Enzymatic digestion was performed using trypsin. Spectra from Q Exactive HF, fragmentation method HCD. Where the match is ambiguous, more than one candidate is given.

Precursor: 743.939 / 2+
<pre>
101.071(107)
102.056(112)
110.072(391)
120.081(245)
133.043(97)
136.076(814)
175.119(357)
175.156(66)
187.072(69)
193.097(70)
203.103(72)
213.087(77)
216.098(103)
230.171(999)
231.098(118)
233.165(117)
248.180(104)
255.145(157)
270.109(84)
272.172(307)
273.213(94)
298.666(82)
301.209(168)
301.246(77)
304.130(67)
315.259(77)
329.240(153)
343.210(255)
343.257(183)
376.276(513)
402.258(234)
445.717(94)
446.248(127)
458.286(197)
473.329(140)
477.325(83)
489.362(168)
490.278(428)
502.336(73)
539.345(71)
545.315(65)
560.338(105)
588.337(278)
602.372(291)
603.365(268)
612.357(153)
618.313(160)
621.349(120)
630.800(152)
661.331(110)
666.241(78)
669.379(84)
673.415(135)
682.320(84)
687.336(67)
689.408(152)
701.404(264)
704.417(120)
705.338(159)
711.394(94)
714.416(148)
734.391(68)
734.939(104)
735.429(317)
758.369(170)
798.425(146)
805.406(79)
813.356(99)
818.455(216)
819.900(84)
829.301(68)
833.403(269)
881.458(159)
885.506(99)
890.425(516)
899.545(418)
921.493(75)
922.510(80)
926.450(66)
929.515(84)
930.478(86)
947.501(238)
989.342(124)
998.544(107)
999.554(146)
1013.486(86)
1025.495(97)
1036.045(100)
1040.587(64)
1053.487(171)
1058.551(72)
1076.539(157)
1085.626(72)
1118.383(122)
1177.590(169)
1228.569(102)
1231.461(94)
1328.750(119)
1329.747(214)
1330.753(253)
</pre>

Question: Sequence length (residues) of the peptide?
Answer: The peptide has 9 residues.

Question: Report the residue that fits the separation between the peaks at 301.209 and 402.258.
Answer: Peak-to-peak difference 101.049; matches threonine (T), residue mass 101.048.

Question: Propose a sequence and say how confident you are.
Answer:
#1 [TMT6plex]-ATWPLSPEK[TMT6plex] (confident, 99%)

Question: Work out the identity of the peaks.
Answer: 102.056: E immonium | 230.171: intact tag | 273.213: a1 | 301.209: b1 | 376.276: y1 | 402.258: b2 | 560.338: a3 | 588.337: b3 | 602.372: y3 | 689.408: y4 | 734.939: precursor-H2O++ | 735.429: precursor-NH3++ | 885.506: b6 | 899.545: y6 | 1085.626: y7
Probable second peptide in the scan: [TMT6plex]-LDC[Carbamidomethyl]SQGYTEENTIFAPR [z=3] - 175.119: y1 | 272.172: y2 | 343.210: y3 | 458.286: b2 | 490.278: y4 | 603.365: y5 | 618.313: b3 | 704.417: y6 | 818.455: y7 | 833.403: b5 | 890.425: b6 | 947.501: y8 | 1053.487: b7 | 1076.539: y9 | 1177.590: y10